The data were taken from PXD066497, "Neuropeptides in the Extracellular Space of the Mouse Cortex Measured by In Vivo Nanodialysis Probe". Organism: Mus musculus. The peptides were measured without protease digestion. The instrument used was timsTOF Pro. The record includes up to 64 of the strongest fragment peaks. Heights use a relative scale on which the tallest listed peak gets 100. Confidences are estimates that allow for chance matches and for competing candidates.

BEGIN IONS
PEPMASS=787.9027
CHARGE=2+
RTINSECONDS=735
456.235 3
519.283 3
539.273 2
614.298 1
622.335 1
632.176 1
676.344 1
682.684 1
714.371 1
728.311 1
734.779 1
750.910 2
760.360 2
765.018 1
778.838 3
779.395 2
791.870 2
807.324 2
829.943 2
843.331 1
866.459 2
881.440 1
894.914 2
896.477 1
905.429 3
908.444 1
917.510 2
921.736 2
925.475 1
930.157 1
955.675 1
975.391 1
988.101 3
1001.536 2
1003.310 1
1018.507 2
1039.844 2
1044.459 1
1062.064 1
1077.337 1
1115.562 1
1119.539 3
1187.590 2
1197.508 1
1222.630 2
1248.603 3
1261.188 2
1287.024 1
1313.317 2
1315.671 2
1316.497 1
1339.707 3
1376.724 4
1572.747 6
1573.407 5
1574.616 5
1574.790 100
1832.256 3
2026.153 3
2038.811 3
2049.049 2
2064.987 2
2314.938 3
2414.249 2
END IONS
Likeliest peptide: PTKETIEQEKRSE [0.90]
Mods: none
Error: -2.5 ppm
Source protein: Thymosin beta-10 (Tmsb10, Q6ZWY8)
Precursor neutral mass: 1573.791 Da
Peak annotations: 456.24 = b4, 519.28 = y4, 539.27 = b5-H2O, 714.37 = b12++, 779.40 = prec-NH3++, 905.43 = y7, 1018.51 = y8, 1119.54 = y9, 1248.60 = y10, 1574.79 = prec